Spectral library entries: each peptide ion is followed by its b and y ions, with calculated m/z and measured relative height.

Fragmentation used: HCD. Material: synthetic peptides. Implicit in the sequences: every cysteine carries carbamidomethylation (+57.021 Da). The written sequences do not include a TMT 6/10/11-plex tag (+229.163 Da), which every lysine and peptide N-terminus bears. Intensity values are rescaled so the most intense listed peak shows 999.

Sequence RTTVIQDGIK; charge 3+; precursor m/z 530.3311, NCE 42
```text
1) 193.6393|40 [b(1)++]
2) 294.6870|170 [b(3)++]
3) 344.2212|130 [b(4)++]
4) 376.2757|999 [y(1)]
5) 386.2713|50 [b(1)]
6) 400.7632|110 [b(5)++]
7) 464.7925|150 [b(6)++]
8) 489.3598|160 [y(2)]
9) 522.3060|300 [b(7)++]
10) 546.3813|519 [y(3)]
11) 550.8167|120 [b(8)++]
12) 588.3667|70 [b(3)]
13) 661.4082|280 [y(4)]
14) 687.4351|140 [b(4)]
15) 789.4668|120 [y(5)]
16) 800.5192|80 [b(5)]
17) 1043.6046|50 [b(7)]
18) 1100.6261|60 [b(8)]
```

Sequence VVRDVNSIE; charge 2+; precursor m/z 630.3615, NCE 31
```text
1) 148.0604|110 [y(1)]
2) 261.1445|110 [y(2)]
3) 329.2386|110 [b(1)]
4) 348.1765|20 [y(3)]
5) 350.2212|440 [b(4)++]
6) 399.7554|60 [b(5)++]
7) 428.3070|60 [b(2)]
8) 456.7769|210 [b(6)++]
9) 500.2929|999 [b(7)++]
10) 556.8349|939 [b(8)++]
11) 699.4351|90 [b(4)]
12) 798.5035|30 [b(5)]
13) 832.4159|50 [y(7)]
14) 912.5464|110 [b(6)]
15) 931.4843|230 [y(8)]
16) 999.5784|230 [b(7)]
17) 1112.6625|60 [b(8)]
```

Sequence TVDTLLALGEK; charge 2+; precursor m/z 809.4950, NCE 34
```text
1) 331.2179|370 [b(1)]
2) 376.2757|470 [y(1)]
3) 430.2863|250 [b(2)]
4) 505.3183|130 [y(2)]
5) 545.3132|999 [b(3)]
6) 562.3398|639 [y(3)]
7) 646.3609|310 [b(4)]
8) 675.4238|480 [y(4)]
9) 746.4610|559 [y(5)]
10) 759.4450|569 [b(5)]
11) 859.5450|430 [y(6)]
12) 872.5291|559 [b(6)]
13) 943.5662|549 [b(7)]
14) 972.6291|180 [y(7)]
15) 1056.6503|310 [b(8)]
16) 1073.6768|589 [y(8)]
17) 1113.6716|90 [b(9)]
18) 1188.7037|250 [y(9)]
19) 1242.7142|160 [b(10)]
20) 1287.7721|190 [y(10)]
```

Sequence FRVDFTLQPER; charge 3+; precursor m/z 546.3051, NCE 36
```text
1) 175.1190|390 [y(1)]
2) 201.1108|20 [y(3)++]
3) 267.1735|100 [b(2)++]
4) 304.1616|10 [y(2)]
5) 316.7077|10 [b(3)++]
6) 374.2212|999 [b(4)++]
7) 377.2386|10 [b(1)]
8) 401.2143|210 [y(3)]
9) 447.7554|30 [b(5)++]
10) 498.2792|110 [b(6)++]
11) 529.2729|100 [y(4)]
12) 554.8213|130 [b(7)++]
13) 618.8505|290 [b(8)++]
14) 642.3569|110 [y(5)]
15) 667.3770|10 [b(9)++]
16) 731.8983|90 [b(10)++]
17) 743.4046|90 [y(6)]
18) 747.4351|20 [b(4)]
19) 890.4730|320 [y(7)]
20) 995.5512|20 [b(6)]
21) 1005.5000|20 [y(8)]
22) 1104.5684|20 [y(9)]
23) 1108.6353|40 [b(7)]
24) 1236.6938|30 [b(8)]
```

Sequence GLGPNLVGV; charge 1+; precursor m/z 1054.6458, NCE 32
```text
1) 287.1917|220 [b(1)]
2) 400.2757|549 [b(2)]
3) 457.2972|490 [b(3)]
4) 554.3500|30 [b(4)]
5) 598.3559|50 [y(6)]
6) 655.3774|40 [y(7)]
7) 668.3929|639 [b(5)]
8) 768.4614|20 [y(8)]
9) 781.4769|999 [b(6)]
10) 880.5453|749 [b(7)]
11) 937.5668|160 [b(8)]
```

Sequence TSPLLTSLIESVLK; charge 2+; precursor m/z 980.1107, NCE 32
```text
1) 331.2179|500 [b(1)]
2) 376.2757|999 [y(1)]
3) 418.2499|999 [b(2)]
4) 489.3598|624 [y(2)]
5) 588.4282|125 [y(3)]
6) 628.3867|500 [b(4)]
7) 675.4603|500 [y(4)]
8) 741.4708|624 [b(5)]
9) 771.4894|125 [y(12)++]
10) 804.5028|500 [y(5)]
11) 842.5185|375 [b(6)]
12) 917.5869|375 [y(6)]
13) 929.5505|250 [b(7)]
14) 1030.6710|250 [y(7)]
15) 1042.6345|250 [b(8)]
16) 1117.7030|375 [y(8)]
17) 1155.7186|375 [b(9)]
18) 1218.7506|624 [y(9)]
19) 1284.7612|375 [b(10)]
20) 1331.8347|250 [y(10)]
21) 1371.7932|125 [b(11)]
22) 1470.8617|125 [b(12)]
23) 1541.9716|624 [y(12)]
24) 1583.9458|250 [b(13)]
25) 1629.0035|250 [y(13)]
```

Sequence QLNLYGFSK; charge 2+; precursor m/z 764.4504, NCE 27
```text
1) 358.2288|999 [b(1)]
2) 376.2757|290 [y(1)]
3) 463.3078|370 [y(2)]
4) 471.3128|519 [b(2)]
5) 585.3558|430 [b(3)]
6) 610.3762|150 [y(3)]
7) 667.3976|749 [y(4)]
8) 698.4398|579 [b(4)]
9) 830.4610|529 [y(5)]
10) 861.5032|340 [b(5)]
11) 918.5247|100 [b(6)]
12) 943.5450|170 [y(6)]
13) 1057.5880|270 [y(7)]
14) 1065.5930|110 [b(7)]
15) 1152.6251|70 [b(8)]
16) 1170.6720|290 [y(8)]
```

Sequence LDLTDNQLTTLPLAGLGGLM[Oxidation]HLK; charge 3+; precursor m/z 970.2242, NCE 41
```text
1) 313.7130|160 [y(3)++]
2) 343.2543|210 [b(1)]
3) 376.2757|769 [y(1)]
4) 387.2307|30 [y(4)++]
5) 458.2812|769 [b(2)]
6) 472.2834|20 [y(6)++]
7) 489.3598|649 [y(2)]
8) 500.7942|80 [y(7)++]
9) 571.3653|789 [b(3)]
10) 585.8469|20 [y(9)++]
11) 621.3655|30 [y(10)++]
12) 626.4187|559 [y(3)]
13) 672.4130|789 [b(4)]
14) 726.4339|50 [y(12)++]
15) 773.4541|70 [y(4)]
16) 787.4399|999 [b(5)]
17) 901.4828|529 [b(6)]
18) 1000.5811|80 [y(7)]
19) 1029.5414|959 [b(7)]
20) 1142.6255|230 [b(8)]
21) 1170.6866|40 [y(9)]
22) 1243.6731|60 [b(9)]
23) 1283.7092|40 [y(22)++]
24) 1344.7208|50 [b(10)]
25) 1451.8606|40 [y(12)]
26) 1457.8049|40 [b(11)]
```

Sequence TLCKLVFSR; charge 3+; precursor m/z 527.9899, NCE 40
```text
1) 175.1190|739 [y(1)]
2) 262.1510|130 [y(2)]
3) 331.2179|290 [b(1)]
4) 409.2194|170 [y(3)]
5) 444.3019|160 [b(2)]
6) 481.2989|919 [b(4)++]
7) 489.8185|60 [y(6)++]
8) 508.2878|160 [y(4)]
9) 537.8409|999 [b(5)++]
10) 569.8339|150 [y(7)++]
11) 587.3751|649 [b(6)++]
12) 604.3326|120 [b(3)]
13) 621.3719|260 [y(5)]
14) 626.3759|270 [y(8)++]
15) 660.9093|210 [b(7)++]
16) 704.4254|360 [b(8)++]
17) 961.5905|20 [b(4)]
18) 978.6298|20 [y(6)]
19) 1138.6604|40 [y(7)]
```

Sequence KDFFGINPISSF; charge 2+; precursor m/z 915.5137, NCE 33
```text
1) 166.0863|60 [y(1)]
2) 253.1183|40 [y(2)]
3) 340.1503|40 [y(3)]
4) 550.2871|140 [y(5)]
5) 583.8524|180 [b(6)++]
6) 587.4281|40 [b(1)]
7) 640.8738|999 [b(7)++]
8) 664.3301|20 [y(6)]
9) 689.4002|220 [b(8)++]
10) 702.4550|70 [b(2)]
11) 745.9422|120 [b(9)++]
12) 789.4583|40 [b(10)++]
13) 849.5234|20 [b(3)]
14) 996.5919|30 [b(4)]
15) 1053.6133|60 [b(5)]
16) 1166.6974|50 [b(6)]
17) 1280.7404|90 [b(7)]
```

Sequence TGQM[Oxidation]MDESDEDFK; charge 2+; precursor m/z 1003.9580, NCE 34
```text
1) 331.2179|180 [b(1)]
2) 376.2757|270 [y(1)]
3) 388.2393|80 [b(2)]
4) 516.2979|220 [b(3)]
5) 523.3442|999 [y(2)]
6) 638.3711|140 [y(3)]
7) 663.3333|30 [b(4)]
8) 767.4137|280 [y(4)]
9) 794.3738|30 [b(5)]
10) 882.4406|60 [y(5)]
11) 909.4008|90 [b(6)]
12) 969.4727|120 [y(6)]
13) 1038.4434|20 [b(7)]
14) 1098.5153|170 [y(7)]
15) 1213.5422|60 [y(8)]
16) 1240.5023|40 [b(9)]
17) 1344.5826|30 [y(9)]
18) 1484.5719|50 [b(11)]
```